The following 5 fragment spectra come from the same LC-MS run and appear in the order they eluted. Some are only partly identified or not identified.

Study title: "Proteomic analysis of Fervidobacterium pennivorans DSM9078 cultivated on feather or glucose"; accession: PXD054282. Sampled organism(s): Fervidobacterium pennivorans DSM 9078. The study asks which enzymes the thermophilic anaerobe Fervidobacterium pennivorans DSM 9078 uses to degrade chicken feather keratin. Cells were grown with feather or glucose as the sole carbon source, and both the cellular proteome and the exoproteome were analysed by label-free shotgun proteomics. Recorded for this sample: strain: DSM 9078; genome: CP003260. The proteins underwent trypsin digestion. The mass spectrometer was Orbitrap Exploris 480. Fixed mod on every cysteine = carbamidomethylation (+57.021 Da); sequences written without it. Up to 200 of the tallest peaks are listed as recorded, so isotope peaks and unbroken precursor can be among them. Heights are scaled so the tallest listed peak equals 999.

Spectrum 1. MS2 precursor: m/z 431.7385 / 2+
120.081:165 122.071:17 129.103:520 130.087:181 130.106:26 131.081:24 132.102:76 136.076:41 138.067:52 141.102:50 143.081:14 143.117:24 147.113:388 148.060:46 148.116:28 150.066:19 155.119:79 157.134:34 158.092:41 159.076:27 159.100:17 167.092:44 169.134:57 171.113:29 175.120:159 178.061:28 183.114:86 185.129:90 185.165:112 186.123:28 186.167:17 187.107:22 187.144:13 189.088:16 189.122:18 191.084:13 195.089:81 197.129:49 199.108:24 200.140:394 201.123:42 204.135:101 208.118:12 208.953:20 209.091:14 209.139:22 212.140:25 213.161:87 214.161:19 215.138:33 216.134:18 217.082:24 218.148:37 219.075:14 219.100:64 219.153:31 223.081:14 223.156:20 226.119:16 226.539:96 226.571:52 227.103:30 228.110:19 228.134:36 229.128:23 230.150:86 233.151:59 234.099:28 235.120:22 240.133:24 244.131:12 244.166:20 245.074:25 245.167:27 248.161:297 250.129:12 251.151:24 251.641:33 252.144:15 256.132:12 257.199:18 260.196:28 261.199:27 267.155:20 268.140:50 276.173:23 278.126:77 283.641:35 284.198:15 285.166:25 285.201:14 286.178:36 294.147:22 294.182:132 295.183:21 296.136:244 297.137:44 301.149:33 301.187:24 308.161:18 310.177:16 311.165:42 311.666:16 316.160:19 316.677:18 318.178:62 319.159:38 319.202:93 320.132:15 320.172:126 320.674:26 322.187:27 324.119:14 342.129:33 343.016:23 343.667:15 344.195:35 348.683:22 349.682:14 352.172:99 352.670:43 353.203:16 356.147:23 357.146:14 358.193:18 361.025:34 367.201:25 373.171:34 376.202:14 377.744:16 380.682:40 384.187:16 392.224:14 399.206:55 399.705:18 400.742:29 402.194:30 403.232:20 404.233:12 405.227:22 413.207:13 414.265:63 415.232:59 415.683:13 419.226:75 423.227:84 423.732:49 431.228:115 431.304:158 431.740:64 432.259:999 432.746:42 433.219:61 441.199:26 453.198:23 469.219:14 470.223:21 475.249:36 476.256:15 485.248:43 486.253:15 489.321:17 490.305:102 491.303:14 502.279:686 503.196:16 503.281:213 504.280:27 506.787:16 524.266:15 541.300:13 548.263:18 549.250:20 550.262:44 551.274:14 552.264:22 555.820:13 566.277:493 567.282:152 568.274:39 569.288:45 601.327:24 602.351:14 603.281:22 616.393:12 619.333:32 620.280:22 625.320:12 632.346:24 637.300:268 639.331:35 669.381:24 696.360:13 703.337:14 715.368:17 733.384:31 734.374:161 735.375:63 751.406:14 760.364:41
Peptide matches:
* KDFDPLK (uncertain, 40%)
Measured neutral mass: 861.462 Da
Assignments:
immonium F: 120.081
y1-H2O: 129.103
y1-NH3: 130.087
y1-H2O 13C: 130.106
y1: 147.113
y1 13C: 148.116
a2: 216.134
b2-H2O: 226.119
b2-NH3: 227.103
b2: 244.131
y2: 260.196
y5 2+: 310.177
b6-H2O 2+: 349.682
precursor-NH3 2+: 423.227
precursor-NH3 2+ 13C: 423.732
precursor 2+: 431.740
y5-H2O: 601.327
b5: 603.281
y5: 619.333
y6: 734.374
y6 13C: 735.375

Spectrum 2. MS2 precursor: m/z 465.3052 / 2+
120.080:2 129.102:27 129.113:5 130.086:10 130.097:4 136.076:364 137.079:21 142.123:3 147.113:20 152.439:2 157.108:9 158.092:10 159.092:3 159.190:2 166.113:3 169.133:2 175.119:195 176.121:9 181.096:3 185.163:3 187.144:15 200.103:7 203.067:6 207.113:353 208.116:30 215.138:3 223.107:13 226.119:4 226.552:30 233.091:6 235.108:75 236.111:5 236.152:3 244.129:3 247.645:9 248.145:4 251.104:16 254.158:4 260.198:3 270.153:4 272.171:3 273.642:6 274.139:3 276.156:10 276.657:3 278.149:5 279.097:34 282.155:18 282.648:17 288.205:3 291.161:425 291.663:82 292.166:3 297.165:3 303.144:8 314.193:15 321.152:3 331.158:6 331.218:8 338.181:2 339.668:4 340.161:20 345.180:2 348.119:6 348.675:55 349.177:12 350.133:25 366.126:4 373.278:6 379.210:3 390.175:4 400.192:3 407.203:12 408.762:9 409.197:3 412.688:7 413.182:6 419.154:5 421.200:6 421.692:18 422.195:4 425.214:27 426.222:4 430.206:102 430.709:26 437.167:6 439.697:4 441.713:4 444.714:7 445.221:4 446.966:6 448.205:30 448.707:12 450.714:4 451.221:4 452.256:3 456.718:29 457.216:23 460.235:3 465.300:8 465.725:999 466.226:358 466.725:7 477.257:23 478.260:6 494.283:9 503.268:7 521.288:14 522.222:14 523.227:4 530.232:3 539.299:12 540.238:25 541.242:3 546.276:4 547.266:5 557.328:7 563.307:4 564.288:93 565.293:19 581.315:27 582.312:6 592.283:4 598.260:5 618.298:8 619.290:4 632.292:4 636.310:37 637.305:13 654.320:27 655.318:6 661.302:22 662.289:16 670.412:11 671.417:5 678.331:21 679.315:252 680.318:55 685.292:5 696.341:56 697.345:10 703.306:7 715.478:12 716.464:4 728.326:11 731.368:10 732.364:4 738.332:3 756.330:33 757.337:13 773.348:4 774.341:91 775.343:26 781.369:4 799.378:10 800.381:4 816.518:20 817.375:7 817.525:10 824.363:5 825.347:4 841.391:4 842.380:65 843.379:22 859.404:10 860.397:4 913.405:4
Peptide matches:
* ITDKVLIK (uncertain, 50%)
Measured neutral mass: 928.596 Da
Assignments:
y1-H2O: 129.102
y1-NH3: 130.086
y1: 147.113
a2: 187.144
b2: 215.138
y2: 260.198
y3: 373.278
y7 2+: 408.762
precursor 2+: 465.300
b5: 557.328
b6: 670.412
b6 13C: 671.417
y7: 816.518
y7 13C: 817.525

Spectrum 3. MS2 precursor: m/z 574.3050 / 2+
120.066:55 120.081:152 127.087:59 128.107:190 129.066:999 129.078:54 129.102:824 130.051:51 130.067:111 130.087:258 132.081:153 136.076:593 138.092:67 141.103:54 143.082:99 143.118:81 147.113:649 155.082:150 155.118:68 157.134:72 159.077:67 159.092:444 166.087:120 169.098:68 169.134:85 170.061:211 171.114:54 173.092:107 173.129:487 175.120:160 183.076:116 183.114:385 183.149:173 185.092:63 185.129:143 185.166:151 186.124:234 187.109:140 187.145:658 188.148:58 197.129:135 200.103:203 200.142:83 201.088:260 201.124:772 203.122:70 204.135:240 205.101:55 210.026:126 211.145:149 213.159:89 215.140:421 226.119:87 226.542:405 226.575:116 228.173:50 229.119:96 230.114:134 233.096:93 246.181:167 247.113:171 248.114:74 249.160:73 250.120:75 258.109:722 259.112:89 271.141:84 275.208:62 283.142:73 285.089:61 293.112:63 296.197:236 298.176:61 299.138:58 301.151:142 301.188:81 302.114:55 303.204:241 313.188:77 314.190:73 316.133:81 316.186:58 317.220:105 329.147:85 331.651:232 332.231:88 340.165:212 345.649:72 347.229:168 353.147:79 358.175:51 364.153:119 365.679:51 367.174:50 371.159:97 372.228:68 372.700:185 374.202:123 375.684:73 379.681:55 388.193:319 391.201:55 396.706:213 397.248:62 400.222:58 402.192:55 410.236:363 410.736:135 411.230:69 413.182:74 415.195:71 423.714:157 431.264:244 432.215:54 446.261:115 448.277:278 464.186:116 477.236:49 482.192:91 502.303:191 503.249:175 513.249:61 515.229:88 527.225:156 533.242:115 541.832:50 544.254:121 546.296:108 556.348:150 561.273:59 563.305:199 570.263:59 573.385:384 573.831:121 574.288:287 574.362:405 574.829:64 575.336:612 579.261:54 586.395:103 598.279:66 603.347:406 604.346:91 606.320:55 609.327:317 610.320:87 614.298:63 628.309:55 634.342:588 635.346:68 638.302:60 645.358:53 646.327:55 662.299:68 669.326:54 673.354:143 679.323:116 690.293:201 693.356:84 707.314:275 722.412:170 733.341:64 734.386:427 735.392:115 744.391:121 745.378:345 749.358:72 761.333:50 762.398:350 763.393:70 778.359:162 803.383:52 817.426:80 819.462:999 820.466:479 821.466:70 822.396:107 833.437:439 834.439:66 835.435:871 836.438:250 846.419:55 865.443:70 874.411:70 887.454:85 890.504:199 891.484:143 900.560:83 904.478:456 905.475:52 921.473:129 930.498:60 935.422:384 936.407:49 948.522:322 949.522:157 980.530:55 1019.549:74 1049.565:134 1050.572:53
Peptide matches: unidentified
Measured neutral mass: 1146.595 Da
Some peaks fit a peptide that may have been co-isolated: VTITMTAGAVGK/2 at m/z 574.82, with y1 147.113, b2 201.124, y2 204.135, y3 303.204, y5 431.264, b5 546.296, y7 603.347, y8 734.386, y9 835.435, y10 948.522, y11 1049.565

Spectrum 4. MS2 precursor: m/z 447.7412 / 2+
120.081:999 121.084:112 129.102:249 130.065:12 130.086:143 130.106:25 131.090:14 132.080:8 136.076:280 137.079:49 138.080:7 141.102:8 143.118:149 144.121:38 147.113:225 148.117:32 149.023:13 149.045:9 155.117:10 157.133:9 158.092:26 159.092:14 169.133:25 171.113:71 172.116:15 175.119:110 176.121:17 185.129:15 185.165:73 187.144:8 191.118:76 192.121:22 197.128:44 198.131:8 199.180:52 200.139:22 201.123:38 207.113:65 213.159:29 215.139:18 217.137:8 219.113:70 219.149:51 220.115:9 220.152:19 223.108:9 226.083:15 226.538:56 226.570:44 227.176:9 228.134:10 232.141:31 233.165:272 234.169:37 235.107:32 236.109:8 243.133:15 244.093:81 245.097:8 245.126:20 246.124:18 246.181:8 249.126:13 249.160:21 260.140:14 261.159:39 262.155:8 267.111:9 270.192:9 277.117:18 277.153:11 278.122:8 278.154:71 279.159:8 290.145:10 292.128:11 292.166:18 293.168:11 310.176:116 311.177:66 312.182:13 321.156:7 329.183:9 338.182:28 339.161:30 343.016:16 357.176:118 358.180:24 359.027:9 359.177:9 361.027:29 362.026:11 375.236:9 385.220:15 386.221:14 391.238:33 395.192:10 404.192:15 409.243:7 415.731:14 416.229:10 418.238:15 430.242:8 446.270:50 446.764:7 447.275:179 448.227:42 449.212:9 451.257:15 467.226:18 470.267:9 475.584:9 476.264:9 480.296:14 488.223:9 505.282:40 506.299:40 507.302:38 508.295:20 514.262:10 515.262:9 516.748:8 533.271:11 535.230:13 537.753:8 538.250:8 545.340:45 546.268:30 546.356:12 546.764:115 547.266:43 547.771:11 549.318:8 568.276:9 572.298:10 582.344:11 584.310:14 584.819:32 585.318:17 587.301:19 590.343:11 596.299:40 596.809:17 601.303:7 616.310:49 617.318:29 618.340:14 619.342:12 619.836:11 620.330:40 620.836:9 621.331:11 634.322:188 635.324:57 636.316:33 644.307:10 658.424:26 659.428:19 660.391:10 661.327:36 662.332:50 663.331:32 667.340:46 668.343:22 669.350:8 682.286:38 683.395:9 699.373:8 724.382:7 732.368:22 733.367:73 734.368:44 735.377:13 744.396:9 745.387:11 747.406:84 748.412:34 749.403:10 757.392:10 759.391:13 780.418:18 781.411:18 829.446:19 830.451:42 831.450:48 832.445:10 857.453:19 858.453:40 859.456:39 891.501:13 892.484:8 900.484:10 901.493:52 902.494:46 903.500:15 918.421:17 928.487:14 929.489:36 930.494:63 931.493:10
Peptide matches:
* FIENLMK (probable, 90%)
Modified residues: none | Chemical formula: C41H67N9O11S | Matched intensity: 39% | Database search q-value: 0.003 | Measured neutral mass: 893.468 Da
Assignments:
immonium F: 120.081
immonium F 13C: 121.084
y1-H2O: 129.102
y1-NH3: 130.086
y1-H2O 13C: 130.106
y1-NH3 13C: 131.090
y1: 147.113
y1 13C: 148.117
a2: 233.165
a2 13C: 234.169
y2-H2O: 260.140
b2: 261.159
y2: 278.154
y2 13C: 279.159
int IEN: 357.176
int IEN 13C: 358.180
int NLM: 359.177
y3: 391.238
y4: 505.282
y5-H2O: 616.310
y5-H2O 13C: 617.318
y5: 634.322
y5 13C: 635.324
y6: 747.406
y6 13C: 748.412

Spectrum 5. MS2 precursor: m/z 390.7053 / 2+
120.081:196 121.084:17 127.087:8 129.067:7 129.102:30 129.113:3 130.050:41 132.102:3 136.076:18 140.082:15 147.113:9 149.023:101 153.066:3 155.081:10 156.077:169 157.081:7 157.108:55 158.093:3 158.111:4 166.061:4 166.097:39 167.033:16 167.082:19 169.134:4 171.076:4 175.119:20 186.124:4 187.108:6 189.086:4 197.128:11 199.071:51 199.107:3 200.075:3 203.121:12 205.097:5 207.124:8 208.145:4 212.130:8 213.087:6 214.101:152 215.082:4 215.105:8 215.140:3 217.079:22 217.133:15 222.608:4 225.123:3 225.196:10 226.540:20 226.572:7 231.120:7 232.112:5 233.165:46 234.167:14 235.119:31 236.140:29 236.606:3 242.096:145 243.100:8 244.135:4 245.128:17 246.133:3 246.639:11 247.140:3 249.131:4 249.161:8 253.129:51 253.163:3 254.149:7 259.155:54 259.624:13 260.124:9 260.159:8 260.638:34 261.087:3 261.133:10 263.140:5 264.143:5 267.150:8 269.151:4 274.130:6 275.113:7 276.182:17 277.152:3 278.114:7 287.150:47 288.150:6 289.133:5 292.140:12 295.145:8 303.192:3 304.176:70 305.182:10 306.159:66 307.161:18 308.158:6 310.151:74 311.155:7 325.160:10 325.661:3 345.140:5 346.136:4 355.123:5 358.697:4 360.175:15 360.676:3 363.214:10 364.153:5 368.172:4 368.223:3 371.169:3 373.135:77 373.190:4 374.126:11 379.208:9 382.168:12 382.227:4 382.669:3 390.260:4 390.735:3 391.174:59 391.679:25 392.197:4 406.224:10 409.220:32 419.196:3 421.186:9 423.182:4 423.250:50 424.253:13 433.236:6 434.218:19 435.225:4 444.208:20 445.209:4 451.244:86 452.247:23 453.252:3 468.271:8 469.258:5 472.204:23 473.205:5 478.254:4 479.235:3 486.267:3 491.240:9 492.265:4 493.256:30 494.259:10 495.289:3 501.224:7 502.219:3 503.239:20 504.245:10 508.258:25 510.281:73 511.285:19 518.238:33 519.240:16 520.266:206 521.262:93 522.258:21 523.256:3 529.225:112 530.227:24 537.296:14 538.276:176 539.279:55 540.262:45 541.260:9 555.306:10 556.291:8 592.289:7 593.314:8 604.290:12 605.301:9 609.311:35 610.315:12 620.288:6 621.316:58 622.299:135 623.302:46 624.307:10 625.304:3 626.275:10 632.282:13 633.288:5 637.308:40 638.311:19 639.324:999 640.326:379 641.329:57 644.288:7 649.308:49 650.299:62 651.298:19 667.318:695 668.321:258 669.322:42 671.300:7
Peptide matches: no reliable match
Measured neutral mass: 779.396 Da